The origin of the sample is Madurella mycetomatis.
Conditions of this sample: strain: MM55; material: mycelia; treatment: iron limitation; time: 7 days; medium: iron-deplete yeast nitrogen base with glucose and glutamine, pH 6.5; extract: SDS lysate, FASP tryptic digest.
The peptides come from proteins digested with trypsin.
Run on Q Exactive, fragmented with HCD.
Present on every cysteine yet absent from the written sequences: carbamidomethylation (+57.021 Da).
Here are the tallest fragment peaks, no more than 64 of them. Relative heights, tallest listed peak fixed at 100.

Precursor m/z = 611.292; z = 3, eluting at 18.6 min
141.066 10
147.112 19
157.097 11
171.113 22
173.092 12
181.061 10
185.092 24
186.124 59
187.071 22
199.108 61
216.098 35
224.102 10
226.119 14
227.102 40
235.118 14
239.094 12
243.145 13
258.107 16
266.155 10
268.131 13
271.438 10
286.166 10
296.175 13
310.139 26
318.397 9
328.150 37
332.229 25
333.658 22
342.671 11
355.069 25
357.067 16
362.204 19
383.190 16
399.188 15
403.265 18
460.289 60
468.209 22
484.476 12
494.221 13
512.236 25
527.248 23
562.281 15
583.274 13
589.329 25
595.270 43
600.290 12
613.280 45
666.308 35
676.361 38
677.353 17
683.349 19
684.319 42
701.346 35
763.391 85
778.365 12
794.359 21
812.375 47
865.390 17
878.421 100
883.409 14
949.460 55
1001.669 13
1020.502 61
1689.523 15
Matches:
* TPSPETAQAADSSEGAGKK (60%)
* PTSPETAQAADSSEGAGKK (35%)
Interpreted peaks (first sequence): y_9 at 878.42, y_8 at 763.39, y_11 at 1020.50, b_2 at 199.11, y_5 at 460.29, int. GK at 186.12, y_10 at 949.46, b_8 at 812.38, b_6 at 613.28, b_6-H2O at 595.27, b_7 at 684.32, int. PE at 227.10, y_7 at 676.36, int. PET at 328.15, b_7-H2O at 666.31, int. PET-H2O at 310.14, b_5 at 512.24, y_6 at 589.33, y_3 at 332.23, int. PS at 185.09, int. PETAQ at 527.25, a_2 at 171.11, int. AD at 187.07, b_8-H2O at 794.36, y_1 at 147.11, y_4 at 403.27, b_9-H2O at 865.39, b_4 at 383.19, int. AAD at 258.11, int. PETA at 399.19, b_9 at 883.41, int. PSPETA at 583.27, b_3-H2O at 268.13, b_5-H2O at 494.22, int. TA at 173.09, int. PS-CO at 157.10, y_6-H2O++ at 286.17